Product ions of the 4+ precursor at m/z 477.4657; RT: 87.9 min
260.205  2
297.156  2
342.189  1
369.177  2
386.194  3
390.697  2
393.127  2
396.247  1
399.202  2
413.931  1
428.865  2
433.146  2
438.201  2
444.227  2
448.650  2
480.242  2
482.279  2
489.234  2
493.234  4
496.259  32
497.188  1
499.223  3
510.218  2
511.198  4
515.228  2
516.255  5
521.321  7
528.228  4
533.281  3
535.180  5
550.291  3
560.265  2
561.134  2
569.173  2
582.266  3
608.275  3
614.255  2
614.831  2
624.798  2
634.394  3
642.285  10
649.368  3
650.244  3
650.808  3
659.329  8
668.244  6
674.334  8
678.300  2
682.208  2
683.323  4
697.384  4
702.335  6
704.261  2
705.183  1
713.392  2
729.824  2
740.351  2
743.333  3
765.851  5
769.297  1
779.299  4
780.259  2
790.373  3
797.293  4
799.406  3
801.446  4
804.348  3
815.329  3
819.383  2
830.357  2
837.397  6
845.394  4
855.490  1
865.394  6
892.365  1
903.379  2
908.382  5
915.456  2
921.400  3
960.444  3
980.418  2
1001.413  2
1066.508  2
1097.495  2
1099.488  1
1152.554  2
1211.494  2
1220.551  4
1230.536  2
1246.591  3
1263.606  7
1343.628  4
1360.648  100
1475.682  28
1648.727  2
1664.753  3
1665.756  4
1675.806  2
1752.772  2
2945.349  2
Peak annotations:
- y3, 399.202
- y4, 496.259
- int DPFR, 516.255
- y5, 659.329
- int PFRDW, 702.335
- y11-NH3++, 729.824
- y6, 845.394
- int PFRDWY, 865.394
- y7, 960.444
- y8-NH3, 1099.488
- b10-H2O, 1230.536
- y9-NH3, 1246.591
- y9, 1263.606
- y10-NH3, 1343.628
- y10, 1360.648
- y11, 1475.682
- y12-NH3, 1648.727
- y12, 1665.756
- y13, 1752.772
What it could be:
- GPSW(+3.99)DPFRDWYPHSR	highly likely, 90%
Theoretical neutral mass: 1905.8547 Da
Intensity explained: 50%
Protein match: Heat shock protein beta-1 (HSPB1, P04792)
Protein's organism: Homo sapiens
Neutral mass: 1905.834 Da
Residues the ladder does not order: G1-P2, F7-R8, H13-R15

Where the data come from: Sampled organism(s): Homo sapiens. Digestion was done with trypsin. Acquired on timsTOF Pro 2.